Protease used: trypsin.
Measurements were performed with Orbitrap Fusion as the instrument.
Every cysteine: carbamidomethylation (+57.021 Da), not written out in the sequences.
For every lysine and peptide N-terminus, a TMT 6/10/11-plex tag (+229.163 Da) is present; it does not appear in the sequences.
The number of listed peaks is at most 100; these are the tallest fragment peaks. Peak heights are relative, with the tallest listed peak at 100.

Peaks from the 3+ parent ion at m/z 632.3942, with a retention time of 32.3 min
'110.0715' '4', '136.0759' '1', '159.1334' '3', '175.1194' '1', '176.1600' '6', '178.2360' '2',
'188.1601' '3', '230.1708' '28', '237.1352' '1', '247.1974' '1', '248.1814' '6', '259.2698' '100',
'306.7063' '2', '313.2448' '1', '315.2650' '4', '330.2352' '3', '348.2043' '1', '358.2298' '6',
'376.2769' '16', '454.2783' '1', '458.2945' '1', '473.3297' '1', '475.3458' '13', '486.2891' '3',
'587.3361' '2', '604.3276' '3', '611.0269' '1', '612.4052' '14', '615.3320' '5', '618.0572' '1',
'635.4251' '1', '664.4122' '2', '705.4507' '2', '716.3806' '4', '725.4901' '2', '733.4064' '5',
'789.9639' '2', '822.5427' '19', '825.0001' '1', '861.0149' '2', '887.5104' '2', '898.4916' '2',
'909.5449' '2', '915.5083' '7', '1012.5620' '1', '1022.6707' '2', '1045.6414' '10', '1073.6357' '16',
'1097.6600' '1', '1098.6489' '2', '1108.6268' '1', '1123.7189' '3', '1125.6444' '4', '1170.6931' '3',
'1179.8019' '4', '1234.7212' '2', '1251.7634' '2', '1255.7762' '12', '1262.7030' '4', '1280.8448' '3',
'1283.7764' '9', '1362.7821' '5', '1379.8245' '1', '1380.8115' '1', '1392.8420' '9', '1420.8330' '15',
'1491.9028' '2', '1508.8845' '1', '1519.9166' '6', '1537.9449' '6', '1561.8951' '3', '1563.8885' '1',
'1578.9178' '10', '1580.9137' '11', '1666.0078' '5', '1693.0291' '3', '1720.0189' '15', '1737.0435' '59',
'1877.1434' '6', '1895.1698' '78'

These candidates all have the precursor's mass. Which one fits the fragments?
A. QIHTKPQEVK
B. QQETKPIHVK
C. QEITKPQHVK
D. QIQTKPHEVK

Choose B, QQETKPIHVK.

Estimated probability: 99%
Ion assignments: 376.2769 y1, 475.3458 y2, 612.4052 y3, 306.7063 y3 2+, 725.4901 y4, 822.5427 y5, 1179.8019 y6, 1280.8448 y7, 705.4507 y8 2+, 1537.9449 y9, 358.2298 b1, 486.2891 b2, 615.3320 b3, 716.3806 b4, 1073.6357 b5, 1170.6931 b6, 1283.7764 b7, 1420.8330 b8, 1519.9166 b9, 330.2352 a1, 458.2945 a2, 587.3361 a3, 1045.6414 a5, 1255.7762 a7, 1392.8420 a8, 1491.9028 a9, 1895.1698 prec, 348.2043 int PIH, 110.0715 Imm-H, 230.1708 intact tag